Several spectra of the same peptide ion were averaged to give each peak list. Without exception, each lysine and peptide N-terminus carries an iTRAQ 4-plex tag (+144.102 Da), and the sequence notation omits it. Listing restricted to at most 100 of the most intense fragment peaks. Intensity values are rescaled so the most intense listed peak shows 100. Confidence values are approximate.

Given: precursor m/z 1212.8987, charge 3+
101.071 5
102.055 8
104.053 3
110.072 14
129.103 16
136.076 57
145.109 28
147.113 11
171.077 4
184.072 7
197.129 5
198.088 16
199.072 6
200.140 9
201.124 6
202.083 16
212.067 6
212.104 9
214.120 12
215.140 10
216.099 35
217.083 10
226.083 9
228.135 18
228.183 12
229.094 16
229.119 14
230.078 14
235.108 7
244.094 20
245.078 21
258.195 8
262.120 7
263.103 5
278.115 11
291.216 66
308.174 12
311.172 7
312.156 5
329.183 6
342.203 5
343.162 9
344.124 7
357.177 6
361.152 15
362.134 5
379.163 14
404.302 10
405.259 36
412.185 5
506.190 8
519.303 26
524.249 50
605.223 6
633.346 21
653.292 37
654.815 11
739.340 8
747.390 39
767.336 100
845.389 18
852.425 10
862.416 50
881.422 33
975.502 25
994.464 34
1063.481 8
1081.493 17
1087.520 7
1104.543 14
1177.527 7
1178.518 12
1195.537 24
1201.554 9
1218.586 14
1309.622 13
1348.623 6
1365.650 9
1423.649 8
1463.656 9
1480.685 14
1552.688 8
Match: YTDENINSNIDEYNTLIDFNEIDNNNNK
Assignment confidence: confident, 99%
Competing matches: none close
Modified residues: only the fixed ones
Theoretical neutral mass: 3635.6743 Da
Residues whose order the peaks leave open: T2-D3, I6-N7, I10-D11, Y13-I17
Annotation:
291.216: y1 +K
405.259: y2 +N
519.303: y3 +N
633.346: y4 +N
747.390: y5 +N
862.416: y6 +D
975.502: y7 +I
1104.543: y8 +E
1218.586: y9 +N
1365.650: y10 +F
1480.685: y11 +D
308.174: b1 +Y
524.249: b3 +TD
653.292: b4 +E
767.336: b5 +N
994.464: b7 +IN
1081.493: b8 +S
1195.537: b9 +N
1423.649: b11 +ID
1552.688: b12 +E
845.389: y6-NH3
1087.520: y8-NH3
1201.554: y9-NH3
1348.623: y10-NH3
1463.656: y11-NH3
1063.481: b8-H2O
1177.527: b9-H2O
1178.518: b9-NH3
739.340: a5
184.072: internal-NS-H2O
197.129: internal-TL-H2O
198.088: internal-NT-H2O
199.072: internal-TD-H2O
200.140: internal-NI-CO
201.124: internal-ID-CO
202.083: internal-NS
215.140: internal-TL
216.099: internal-NT
217.083: internal-TD
226.083: internal-EN-H2O
228.135: internal-NI
229.094: internal-NN
229.119: internal-ID
230.078: internal-DN
235.108: internal-DF-CO
244.094: internal-EN
245.078: internal-DE
262.120: internal-FN
263.103: internal-DF
278.115: internal-YN
311.172: internal-NTL-H2O
329.183: internal-NTL
342.203: internal-LID
343.162: internal-NID
344.124: internal-DNN
357.177: internal-ENI
361.152: internal-YNT-H2O
379.163: internal-YNT
506.190: internal-DFNE
102.055: E immonium
136.076: Y immonium
145.109: intact tag

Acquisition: The sample originates from Plasmodium falciparum. Fragmented using HCD.